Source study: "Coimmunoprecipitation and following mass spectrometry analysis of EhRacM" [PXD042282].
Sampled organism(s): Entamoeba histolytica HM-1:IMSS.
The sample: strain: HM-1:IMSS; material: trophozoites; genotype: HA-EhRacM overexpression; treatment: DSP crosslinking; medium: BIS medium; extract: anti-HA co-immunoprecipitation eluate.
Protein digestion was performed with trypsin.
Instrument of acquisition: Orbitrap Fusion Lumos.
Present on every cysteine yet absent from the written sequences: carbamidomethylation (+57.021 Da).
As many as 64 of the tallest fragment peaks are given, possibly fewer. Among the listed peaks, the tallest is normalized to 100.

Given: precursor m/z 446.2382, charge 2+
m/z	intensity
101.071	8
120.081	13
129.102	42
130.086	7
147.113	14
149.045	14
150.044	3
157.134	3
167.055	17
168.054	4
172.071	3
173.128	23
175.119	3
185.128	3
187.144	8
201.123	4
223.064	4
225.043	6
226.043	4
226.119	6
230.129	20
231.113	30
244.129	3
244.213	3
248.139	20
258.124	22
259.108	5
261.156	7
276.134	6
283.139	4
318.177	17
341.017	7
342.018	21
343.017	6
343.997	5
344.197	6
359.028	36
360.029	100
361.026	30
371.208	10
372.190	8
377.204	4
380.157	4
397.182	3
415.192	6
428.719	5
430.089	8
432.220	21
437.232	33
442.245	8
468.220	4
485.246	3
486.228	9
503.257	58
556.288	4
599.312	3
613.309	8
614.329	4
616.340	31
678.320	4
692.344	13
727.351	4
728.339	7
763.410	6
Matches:
#1 QFIANGNK	near certain
Modified residues: none
Elemental formula: C39H62N12O12
Error: +0.9 ppm
Precursor neutral mass: 890.462 Da
Marked peaks: y1 at 147.11, y2 at 261.16, y3 at 318.18, y4 at 432.22, y5 at 503.26, y6 at 616.34, y7 at 763.41, b2 at 276.13, y1-H2O at 129.10, y1-NH3 at 130.09, y2-NH3 at 244.13, y4-NH3 at 415.19, y5-NH3 at 486.23, y6-NH3 at 599.31, b2-H2O at 258.12, b2-NH3 at 259.11, b3-H2O at 371.21, b3-NH3 at 372.19, b4-H2O at 442.25, b5-H2O at 556.29, b6-H2O at 613.31, b7-H2O at 727.35, b7-NH3 at 728.34, a1 at 101.07, a2 at 248.14, p-H2O++ at 437.23, internal-IA-CO at 157.13, internal-NG at 172.07, internal-IA at 185.13, immonium F at 120.08